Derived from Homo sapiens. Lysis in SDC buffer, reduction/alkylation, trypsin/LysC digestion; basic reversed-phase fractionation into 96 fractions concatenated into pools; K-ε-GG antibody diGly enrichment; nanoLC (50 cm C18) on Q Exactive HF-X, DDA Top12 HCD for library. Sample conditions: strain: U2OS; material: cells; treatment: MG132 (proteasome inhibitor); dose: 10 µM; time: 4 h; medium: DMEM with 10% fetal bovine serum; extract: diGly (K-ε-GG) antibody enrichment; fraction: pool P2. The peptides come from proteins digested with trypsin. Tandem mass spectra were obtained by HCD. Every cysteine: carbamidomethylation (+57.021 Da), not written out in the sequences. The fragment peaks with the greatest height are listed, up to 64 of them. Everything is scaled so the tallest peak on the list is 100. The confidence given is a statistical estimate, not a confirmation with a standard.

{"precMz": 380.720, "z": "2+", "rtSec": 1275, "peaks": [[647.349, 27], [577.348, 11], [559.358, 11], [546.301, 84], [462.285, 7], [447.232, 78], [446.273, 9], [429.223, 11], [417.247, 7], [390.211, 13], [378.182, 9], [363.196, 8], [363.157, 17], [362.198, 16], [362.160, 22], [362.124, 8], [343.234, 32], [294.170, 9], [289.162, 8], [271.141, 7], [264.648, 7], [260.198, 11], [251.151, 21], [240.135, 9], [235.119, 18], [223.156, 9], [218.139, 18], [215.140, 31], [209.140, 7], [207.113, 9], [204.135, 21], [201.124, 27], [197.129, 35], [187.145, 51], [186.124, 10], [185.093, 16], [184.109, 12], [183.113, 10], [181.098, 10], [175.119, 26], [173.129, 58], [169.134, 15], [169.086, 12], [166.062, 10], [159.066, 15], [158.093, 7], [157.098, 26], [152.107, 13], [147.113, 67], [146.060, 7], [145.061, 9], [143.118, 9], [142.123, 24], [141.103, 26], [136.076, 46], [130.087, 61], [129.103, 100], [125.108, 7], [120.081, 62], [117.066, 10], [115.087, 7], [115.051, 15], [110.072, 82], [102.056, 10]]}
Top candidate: LTVGTGGR [secure]
Mods: none | Elemental formula: C31H57N11O11 | Backbone bonds with an ion: 6 of 7 | Protein: LIM domain-containing protein ajuba (AJUBA, Q96IF1) | Position in protein: 286-293 | Organism: Homo sapiens | Observed mass: 759.425 Da | Order not shown by the fragments: none
Fragment assignments: 158.093 is y1-NH3; 175.119 is y1; 187.145 is a2; 197.129 is b2-H2O; 215.140 is b2; 264.648 is y6-H2O 2+; 289.162 is y3; 390.211 is y4; 429.223 is y5-H2O; 447.232 is y5; 546.301 is y6; 647.349 is y7